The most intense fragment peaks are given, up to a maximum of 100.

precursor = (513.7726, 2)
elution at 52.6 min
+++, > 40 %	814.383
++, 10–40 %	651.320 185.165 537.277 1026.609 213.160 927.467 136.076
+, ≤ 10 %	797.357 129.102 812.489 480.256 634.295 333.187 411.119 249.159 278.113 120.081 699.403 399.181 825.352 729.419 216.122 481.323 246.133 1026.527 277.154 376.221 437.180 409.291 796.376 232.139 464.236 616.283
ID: VLYNGFTGR, probability 0.99
Chemical formula: C47H71N13O13; Calculated monoisotopic mass: 1025.5294 Da; Precursor error: +1.2 ppm; Backbone bonds with an ion: 7 of 8; Protein's organism: Homo sapiens; Order not fixed by the main ion series: G8-R9
Peak labels:
y7	814.383
y6	651.320
a2	185.165
y5	537.277
b2	213.160
y8	927.467
Imm-Y	136.076
y7-NH3	797.357
y4	480.256
y6-NH3	634.295
y3	333.187
int(LY-CO)	249.159
int(YN)	278.113
Imm-F	120.081
y7-NH3++	399.181
int(LY)	277.154
b3	376.221
y7-H2O	796.376
y2	232.139
y8++	464.236

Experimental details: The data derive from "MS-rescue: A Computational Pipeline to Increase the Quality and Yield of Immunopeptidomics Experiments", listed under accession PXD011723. Sample origin: Homo sapiens. A protease was not used on the sample before the peptides were measured. The measurements were made on Orbitrap Fusion Lumos.